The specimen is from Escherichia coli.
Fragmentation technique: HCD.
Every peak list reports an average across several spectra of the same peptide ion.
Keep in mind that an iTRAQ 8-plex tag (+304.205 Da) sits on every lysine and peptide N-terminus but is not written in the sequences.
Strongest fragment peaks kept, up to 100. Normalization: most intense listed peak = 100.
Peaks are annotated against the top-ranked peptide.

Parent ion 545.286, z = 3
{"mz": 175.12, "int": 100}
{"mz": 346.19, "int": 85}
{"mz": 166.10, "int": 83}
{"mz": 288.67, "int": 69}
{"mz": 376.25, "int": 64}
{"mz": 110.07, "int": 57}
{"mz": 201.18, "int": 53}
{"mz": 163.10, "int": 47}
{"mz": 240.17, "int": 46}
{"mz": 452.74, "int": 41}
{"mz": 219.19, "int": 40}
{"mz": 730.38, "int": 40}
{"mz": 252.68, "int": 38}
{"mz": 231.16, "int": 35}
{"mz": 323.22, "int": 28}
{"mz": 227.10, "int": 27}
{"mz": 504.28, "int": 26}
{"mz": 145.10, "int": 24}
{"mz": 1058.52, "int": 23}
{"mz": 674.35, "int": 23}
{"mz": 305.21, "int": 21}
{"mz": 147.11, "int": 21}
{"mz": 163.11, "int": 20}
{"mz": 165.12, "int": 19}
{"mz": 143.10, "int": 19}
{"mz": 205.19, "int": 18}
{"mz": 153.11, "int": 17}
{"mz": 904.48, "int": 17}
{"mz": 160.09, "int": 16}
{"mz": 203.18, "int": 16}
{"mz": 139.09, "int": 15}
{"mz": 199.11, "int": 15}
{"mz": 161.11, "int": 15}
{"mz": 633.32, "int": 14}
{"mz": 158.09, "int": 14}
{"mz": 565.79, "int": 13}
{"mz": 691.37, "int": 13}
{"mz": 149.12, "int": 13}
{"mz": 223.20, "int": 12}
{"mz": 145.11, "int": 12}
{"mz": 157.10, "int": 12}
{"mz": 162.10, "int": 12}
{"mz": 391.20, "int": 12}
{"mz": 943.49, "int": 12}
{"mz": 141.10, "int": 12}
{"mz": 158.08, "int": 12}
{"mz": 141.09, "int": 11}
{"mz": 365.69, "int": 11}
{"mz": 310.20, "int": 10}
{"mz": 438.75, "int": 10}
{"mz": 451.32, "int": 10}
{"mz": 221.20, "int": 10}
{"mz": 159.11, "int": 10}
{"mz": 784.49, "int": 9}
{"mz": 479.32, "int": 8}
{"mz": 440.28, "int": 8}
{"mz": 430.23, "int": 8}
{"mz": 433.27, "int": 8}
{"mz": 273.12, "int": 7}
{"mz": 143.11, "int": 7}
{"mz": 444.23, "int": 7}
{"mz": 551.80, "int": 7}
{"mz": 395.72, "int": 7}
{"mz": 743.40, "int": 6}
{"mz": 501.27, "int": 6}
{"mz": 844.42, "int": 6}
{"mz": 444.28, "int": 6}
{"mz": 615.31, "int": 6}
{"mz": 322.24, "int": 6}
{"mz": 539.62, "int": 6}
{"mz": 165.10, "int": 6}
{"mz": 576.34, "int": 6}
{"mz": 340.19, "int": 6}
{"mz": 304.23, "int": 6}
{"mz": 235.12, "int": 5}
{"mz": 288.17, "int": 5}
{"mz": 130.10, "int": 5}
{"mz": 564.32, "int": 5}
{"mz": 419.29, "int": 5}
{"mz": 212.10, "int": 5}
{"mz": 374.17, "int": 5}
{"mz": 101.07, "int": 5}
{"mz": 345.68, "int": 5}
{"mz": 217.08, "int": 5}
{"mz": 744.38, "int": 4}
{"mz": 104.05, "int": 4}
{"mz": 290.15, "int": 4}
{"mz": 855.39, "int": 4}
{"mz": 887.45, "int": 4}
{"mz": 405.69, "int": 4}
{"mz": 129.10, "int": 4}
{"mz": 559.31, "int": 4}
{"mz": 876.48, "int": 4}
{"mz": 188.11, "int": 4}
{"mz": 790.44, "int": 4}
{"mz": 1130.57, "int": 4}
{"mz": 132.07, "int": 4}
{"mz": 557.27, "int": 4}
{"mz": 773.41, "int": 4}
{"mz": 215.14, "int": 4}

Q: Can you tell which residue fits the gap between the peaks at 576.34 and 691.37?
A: The distance between the peaks is 115.03, which fits the residue mass of aspartate (D), 115.03.

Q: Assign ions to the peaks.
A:
ion	m/z
y1-NH3	158.09
y1	175.12
b1++	231.16
y2-NH3	273.12
b2++	288.67
y2	290.15
tag ion	305.21
int(PEI)	340.19
b3++	346.19
y6++	365.69
y3-NH3	374.17
y3	391.20
b4++	395.72
b5-NH3++	444.23
b5++	452.74
b6++	501.27
y4	504.28
parent-NH3+++	539.62
b7-NH3++	557.27
b2-NH3	559.31
b7++	565.79
b2	576.34
y5-H2O	615.31
y5	633.32
b3-NH3	674.35
b3	691.37
y6	730.38
b4-NH3	773.41
b4	790.44
y7	844.42
a5	876.48
b5-NH3	887.45
b5	904.48
y8	943.49
y9	1058.52
b7	1130.57

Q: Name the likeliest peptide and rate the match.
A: {"RN(+0.98)DVNPEITDR": "99%"}

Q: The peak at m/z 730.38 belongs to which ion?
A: The peak at m/z 730.38 is assigned to y6, which represents the last 6 residues (PEITDR), charge 1+.

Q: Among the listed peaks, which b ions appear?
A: b1, b2, b3, b4, b5, b6 and b7.

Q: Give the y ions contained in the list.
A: y1, y2, y3, y4, y5, y6, y7, y8 and y9.